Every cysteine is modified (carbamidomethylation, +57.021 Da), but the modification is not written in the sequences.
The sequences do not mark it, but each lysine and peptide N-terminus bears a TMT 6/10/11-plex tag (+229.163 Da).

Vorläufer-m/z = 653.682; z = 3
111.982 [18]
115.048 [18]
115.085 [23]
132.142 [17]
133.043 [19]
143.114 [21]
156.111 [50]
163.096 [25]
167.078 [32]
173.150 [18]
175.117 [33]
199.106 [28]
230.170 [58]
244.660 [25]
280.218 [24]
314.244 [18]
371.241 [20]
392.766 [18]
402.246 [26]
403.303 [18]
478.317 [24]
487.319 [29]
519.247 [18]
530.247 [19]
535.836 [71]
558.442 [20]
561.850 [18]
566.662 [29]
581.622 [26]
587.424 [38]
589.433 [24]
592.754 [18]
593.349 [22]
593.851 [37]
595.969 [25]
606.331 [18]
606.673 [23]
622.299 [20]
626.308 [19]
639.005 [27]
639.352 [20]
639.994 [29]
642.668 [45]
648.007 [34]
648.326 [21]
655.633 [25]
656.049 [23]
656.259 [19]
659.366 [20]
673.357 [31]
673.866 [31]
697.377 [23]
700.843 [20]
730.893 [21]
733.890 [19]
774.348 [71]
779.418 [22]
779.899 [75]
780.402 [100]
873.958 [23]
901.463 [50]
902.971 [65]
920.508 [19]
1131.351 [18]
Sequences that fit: {"KPTVADDCPDLNR": "99%"}
Chemical formula: C77[13C]8H141N21[15N]2O27S | Theoretical neutral mass: 1958.0297 Da | Share of listed intensity explained: 23% | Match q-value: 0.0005 | Source protein: ubiquitinyl hydrolase 1 (HaLaN_06263, A0A699YKT2) | Protein positions: 48-60 | Neutral mass: 1958.024 Da | Residues whose order the peaks leave open: P2-A5, P9-D10, L11-N12
Assignments:
| m/z | ion |
|---|---|
| 133.043 | imm. C(cam) |
| 175.117 | y1 |
| 230.170 | tag ion |
| 402.246 | y3 |
| 478.317 | b5^2 |
| 535.836 | b6^2 |
| 587.424 | b1 |
| 593.349 | b7^2 |
| 648.007 | prec-NH3^3 |
| 673.357 | b8^2 |
| 774.348 | y6 |

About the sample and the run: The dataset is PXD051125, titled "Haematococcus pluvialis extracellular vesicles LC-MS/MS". Recorded for this sample: organism: Haematococcus pluvialis; material: extracellular vesicles from culture medium; treatment: high light (350 µmol/m2/s) and sodium acetate (45 mM) stress; extract: exosome protein extraction kit, tryptic peptides; method: TMT labelling, HPLC fractionation, LC-MS/MS. Peptides were generated by digestion with trypsin.